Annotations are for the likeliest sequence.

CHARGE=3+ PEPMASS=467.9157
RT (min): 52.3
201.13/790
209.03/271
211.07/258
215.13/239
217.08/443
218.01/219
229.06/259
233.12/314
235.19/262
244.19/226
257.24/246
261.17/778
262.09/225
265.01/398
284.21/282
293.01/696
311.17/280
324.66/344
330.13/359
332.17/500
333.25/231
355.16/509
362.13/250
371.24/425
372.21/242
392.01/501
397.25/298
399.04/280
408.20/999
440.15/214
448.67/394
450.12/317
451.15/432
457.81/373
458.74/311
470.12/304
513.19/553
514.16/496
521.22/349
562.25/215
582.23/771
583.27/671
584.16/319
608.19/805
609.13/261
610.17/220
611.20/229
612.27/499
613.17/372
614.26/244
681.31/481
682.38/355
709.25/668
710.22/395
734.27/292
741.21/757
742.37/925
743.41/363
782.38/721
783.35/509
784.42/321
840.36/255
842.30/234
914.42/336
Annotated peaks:
261.17,y2
408.20,y3
521.22,y4
608.19,y5
355.16,y6++
201.13,b2
330.13,b3
244.19,y2-NH3
562.25,b5-H2O or b10-H2O++
609.13,y5 13C
ID: SIEYSLTSIFNK (prob. 0.99)
Mods: none | Chemical formula: C64H100N14O21 | Theoretical neutral mass: 1400.7187 Da | Mass error: +4.6 ppm | Bond coverage: 7 of 11 | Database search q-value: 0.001 | Organism: Bacillus subtilis

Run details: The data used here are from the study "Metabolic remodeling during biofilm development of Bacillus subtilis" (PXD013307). The specimen is from Bacillus subtilis subsp. subtilis NCIB 3610 = ATCC 6051 = DSM 10. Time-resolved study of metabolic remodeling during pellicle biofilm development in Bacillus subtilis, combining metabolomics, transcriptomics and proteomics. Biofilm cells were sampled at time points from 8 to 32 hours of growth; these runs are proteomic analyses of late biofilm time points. Sample conditions: strain: NCIB 3610; material: pellicle biofilm cells; time: 28 h. Enzyme: trypsin. Fragmentation method: HCD. Low-resolution MS/MS; allow 0.5 m/z on fragment masses.